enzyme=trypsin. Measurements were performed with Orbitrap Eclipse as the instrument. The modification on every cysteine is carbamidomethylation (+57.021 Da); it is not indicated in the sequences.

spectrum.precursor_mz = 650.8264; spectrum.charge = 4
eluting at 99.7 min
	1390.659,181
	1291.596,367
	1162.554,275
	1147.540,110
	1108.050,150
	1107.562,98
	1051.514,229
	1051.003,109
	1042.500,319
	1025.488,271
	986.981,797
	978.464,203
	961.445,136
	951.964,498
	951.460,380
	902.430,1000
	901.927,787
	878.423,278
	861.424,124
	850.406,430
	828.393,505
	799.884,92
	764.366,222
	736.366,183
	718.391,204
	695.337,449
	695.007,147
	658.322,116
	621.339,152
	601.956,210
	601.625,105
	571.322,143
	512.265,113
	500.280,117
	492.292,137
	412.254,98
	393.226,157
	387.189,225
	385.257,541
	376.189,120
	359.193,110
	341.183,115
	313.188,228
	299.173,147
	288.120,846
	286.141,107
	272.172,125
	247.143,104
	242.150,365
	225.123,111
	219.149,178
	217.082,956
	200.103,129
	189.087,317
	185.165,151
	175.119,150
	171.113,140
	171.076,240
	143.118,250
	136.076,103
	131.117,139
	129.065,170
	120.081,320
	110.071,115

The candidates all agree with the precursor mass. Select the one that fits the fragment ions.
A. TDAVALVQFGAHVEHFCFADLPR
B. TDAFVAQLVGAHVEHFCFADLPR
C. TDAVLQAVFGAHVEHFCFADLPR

C
A count of matched b and y ions gives 21 for A, 17 for B and 23 for C.

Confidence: 99%
Peak assignments:
902.430	y15++ isotope
217.082	b2
288.120	b3
986.981	y17++
901.927	y15++
385.257	y3
828.393	y14++
951.964	y16++ isotope
951.460	y16++
1291.596	y10
242.150	internal LQ
120.081	imm. F
1042.500	b19-NH3++
189.087	a2
878.423	y7
1162.554	y9
1025.488	y8
143.118	internal AV-CO
313.188	internal LQA
387.189	b4
764.366	y12++
601.956	y15+++ isotope
718.391	y6
978.464	y17-NH3++
1390.659	y11
219.149	internal VF-CO
129.065	internal GA
175.119	y1
299.173	internal QAV
571.322	y5
171.113	internal AV
200.103	internal QA
272.172	y2
658.322	y17+++
110.071	imm. H
359.193	a4
1051.003	b19++
286.141	internal DAV
601.625	y15+++
247.143	internal VF
412.254	internal AVLQ
1107.562	y19++
799.884	y13++